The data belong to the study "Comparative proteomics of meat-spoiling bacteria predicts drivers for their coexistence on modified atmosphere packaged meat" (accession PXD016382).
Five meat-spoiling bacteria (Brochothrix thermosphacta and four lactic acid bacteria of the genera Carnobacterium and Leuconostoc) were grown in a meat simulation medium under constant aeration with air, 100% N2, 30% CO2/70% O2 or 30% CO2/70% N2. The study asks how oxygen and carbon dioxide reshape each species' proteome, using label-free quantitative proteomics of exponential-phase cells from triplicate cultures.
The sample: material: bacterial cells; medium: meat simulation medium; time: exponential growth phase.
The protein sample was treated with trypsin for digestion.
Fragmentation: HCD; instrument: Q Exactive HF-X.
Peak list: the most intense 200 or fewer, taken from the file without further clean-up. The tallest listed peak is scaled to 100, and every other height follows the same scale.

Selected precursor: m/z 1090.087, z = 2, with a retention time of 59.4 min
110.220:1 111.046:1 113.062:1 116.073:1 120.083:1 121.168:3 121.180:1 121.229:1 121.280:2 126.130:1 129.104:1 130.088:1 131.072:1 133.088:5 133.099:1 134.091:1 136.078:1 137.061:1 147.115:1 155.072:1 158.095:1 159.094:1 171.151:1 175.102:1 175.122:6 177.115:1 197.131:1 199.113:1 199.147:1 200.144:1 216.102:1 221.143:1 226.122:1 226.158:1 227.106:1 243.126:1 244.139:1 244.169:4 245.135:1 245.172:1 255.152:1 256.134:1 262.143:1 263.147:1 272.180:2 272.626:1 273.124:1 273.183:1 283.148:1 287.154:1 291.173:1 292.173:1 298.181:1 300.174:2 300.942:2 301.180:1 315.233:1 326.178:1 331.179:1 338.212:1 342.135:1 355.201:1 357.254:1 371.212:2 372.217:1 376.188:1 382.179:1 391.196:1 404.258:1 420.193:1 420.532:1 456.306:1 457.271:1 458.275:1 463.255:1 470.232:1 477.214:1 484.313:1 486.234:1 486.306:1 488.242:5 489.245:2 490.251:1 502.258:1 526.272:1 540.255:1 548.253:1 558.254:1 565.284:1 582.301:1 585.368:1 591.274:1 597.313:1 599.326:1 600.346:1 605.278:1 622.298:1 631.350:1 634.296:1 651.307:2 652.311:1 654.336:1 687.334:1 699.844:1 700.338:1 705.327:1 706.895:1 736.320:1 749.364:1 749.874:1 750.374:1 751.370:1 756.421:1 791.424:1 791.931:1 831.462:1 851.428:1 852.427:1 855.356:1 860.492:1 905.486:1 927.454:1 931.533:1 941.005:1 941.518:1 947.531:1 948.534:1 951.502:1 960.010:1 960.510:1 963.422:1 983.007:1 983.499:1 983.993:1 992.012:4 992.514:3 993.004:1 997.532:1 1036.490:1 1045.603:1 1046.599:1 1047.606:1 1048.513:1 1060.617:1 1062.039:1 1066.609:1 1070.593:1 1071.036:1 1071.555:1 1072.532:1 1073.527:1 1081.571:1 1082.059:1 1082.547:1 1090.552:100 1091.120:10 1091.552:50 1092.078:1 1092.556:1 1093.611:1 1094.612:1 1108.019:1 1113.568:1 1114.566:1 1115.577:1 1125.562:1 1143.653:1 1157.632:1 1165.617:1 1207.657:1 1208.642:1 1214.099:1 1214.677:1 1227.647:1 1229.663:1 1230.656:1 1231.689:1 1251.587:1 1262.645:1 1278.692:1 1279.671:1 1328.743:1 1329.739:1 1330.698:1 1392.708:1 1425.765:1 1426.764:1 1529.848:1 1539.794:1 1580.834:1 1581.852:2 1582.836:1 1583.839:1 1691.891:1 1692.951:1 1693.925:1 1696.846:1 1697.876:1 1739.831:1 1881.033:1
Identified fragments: y1 +K 147.115, y2 +D 262.143, y4 +PE 488.242, y5 +Y 651.307, y7 +TV 851.428, y9 +YV 1113.568, y13 1580.834, b2 +WL 300.174, b3 +A 371.212, b5 +LD 599.326, b9 1066.609, b10 +Y 1229.663, b11 +V 1328.743, y1-H2O 129.104, y1-NH3 130.088, y4-H2O 470.232, y10-H2O 1208.642, b13-NH3++ 756.421, a2 272.180, prec-NH3++ 1081.571, int LDP 326.178, int DPE 342.135, int PEK 355.201, int PEKLY 631.350, imm Y 136.078, imm W 159.094, y2 isotope 263.147, a2 isotope 273.183, b2 isotope 301.180, b3 isotope 372.217, y4 isotope 489.245, y4 2nd isotope 490.251, y5 isotope 652.311, y7 isotope 852.427, y9 isotope 1114.566, y9 2nd isotope 1115.577, b11 isotope 1329.739
Proposed peptide: WLALDPEKLYVTVYPEDK
Confidence in the match: 98%
PTMs: none; Chemical formula: C104H155N21O30; Theoretical neutral mass: 2178.1249 Da; Intensity explained: 11%; Backbone bonds with an ion: 10 of 17; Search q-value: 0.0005; Protein: Alanine--tRNA ligase (alaS, A0AAW8RDL1); Observed mass: 2178.159 Da; Order not shown by the fragments: W1-L2, L4-D5, P6-L9, T12-V13, P15-E16